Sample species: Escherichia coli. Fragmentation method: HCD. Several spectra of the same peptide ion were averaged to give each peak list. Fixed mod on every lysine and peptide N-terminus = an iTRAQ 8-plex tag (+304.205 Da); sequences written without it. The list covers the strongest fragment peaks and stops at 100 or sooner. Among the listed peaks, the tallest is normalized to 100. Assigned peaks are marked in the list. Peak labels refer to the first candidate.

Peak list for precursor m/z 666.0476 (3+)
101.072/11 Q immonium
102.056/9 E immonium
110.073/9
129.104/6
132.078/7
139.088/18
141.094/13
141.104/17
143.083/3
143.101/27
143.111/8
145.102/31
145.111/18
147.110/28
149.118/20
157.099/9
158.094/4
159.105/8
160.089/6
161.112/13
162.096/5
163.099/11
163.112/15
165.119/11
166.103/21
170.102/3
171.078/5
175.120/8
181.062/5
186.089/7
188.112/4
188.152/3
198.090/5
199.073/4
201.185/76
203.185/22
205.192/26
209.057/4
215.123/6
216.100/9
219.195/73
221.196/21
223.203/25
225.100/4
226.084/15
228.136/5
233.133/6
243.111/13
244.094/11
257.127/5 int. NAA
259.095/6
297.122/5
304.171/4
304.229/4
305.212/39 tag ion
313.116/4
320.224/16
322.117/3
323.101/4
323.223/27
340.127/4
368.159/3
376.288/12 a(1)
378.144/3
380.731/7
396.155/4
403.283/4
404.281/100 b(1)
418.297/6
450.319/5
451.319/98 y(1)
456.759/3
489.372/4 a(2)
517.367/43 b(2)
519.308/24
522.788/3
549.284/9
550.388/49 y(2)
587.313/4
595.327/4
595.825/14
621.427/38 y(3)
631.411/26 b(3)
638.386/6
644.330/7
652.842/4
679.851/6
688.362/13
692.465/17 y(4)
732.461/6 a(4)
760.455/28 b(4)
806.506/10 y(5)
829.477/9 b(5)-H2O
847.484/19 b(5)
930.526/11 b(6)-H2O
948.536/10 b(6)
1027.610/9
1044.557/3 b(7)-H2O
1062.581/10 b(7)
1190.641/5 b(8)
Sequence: VINESTNQNAAVK
Conf.: confident
Mods: only the fixed ones
Molecular formula: C71[13C]14H146N24[15N]2O28
Monoisotopic mass: 1995.1210 Da
Intensity explained: 39%
Taxon: Escherichia coli